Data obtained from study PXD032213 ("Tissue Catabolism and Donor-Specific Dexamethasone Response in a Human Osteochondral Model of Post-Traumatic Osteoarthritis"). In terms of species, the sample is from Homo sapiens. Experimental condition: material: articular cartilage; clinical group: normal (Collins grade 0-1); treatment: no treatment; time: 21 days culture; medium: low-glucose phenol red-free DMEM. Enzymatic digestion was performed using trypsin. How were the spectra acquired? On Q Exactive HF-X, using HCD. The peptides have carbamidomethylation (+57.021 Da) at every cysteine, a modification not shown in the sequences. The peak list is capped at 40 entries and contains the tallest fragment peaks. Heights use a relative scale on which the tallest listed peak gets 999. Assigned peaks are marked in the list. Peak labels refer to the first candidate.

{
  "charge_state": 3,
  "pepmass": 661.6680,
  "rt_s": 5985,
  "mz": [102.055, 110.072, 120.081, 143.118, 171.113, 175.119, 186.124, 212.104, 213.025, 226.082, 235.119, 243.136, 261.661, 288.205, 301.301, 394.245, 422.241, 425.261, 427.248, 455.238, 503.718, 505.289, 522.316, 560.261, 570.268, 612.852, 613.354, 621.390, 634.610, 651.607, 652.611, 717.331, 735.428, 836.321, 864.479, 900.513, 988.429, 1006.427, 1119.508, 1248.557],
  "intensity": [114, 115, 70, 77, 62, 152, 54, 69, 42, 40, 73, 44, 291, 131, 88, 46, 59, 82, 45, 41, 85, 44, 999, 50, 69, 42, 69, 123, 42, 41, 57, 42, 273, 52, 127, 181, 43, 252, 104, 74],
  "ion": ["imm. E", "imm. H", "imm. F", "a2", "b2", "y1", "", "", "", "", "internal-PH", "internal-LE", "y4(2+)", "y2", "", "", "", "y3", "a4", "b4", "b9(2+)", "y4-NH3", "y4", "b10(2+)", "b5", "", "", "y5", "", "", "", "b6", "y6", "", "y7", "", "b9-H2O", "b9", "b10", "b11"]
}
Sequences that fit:
- VAFHDFSSDLENVPHLR - 99%
Theoretical neutral mass: 1981.9646 Da
Precursor error: +8.8 ppm
Intensity explained: 80%
Bonds covered: 12 of 16
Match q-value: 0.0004
Protein: Prolargin (PRELP, P51888)
Protein positions: 337-353
Taxon: Homo sapiens
Measured neutral mass: 1981.982 Da
Order not shown by the fragments: V1-A2, F3-H4, S7-D9